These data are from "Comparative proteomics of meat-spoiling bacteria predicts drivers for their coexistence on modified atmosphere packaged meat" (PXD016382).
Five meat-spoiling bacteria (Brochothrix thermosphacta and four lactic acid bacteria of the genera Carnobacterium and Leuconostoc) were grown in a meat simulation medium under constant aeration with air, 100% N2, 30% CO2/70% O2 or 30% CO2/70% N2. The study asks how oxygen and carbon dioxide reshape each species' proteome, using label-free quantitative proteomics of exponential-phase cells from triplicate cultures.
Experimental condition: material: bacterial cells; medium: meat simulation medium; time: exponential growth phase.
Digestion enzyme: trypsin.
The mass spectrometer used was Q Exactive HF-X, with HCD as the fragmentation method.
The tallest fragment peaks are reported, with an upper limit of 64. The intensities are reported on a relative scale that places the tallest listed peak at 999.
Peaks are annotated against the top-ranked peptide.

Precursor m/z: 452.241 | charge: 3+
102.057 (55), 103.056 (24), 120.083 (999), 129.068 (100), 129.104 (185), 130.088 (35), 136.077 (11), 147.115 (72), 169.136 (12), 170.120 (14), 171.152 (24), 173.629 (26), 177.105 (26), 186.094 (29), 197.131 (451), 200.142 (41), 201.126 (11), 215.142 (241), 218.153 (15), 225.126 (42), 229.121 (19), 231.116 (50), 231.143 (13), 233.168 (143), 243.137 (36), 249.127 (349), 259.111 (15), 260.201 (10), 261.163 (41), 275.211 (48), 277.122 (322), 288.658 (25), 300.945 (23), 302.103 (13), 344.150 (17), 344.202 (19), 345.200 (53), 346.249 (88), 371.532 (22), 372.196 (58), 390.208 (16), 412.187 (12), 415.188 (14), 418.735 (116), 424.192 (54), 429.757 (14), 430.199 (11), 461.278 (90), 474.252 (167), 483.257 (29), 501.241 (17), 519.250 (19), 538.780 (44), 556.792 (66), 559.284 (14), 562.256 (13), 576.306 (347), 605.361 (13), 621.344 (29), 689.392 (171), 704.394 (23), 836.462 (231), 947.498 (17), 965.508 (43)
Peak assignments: y1 +K (147.12); y2 +K (275.21); y3 +A (346.25); y3++ (173.63); y4 +D (461.28); y4++ (231.14); y5 +D (576.31); y5++ (288.66); y6 +I (689.39); y6++ (345.20); y7 +F (836.46); y7++ (418.74); y8 +E (965.51); y8++ (483.26); y9++ +F (556.79); y9+++ (371.53); b2 +EI (243.14); b3 +F (390.21); b4 +E (519.25); y1-H2O (129.10); y1-NH3 (130.09); y5-NH3 (559.28); y8-H2O (947.50); y8-H2O++ (474.25); b2-H2O (225.13); b3-H2O (372.20); b4-H2O (501.24); a1 (102.06); a2 (215.14); AK internal (200.14); ID-CO internal (201.13); ID internal (229.12); IF-CO internal (233.17); FE-CO internal (249.13); FE-H2O internal (259.11); IF internal (261.16); FE internal (277.12); DDA internal (302.10); IDD internal (344.15); IDDA internal (415.19); FEF internal (424.19); DDAK internal (430.20); immonium F (120.08)
Match: EIFEFIDDAKK
How sure: 99%
Intensity explained: 82%
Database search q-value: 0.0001
Measured neutral mass: 1353.701 Da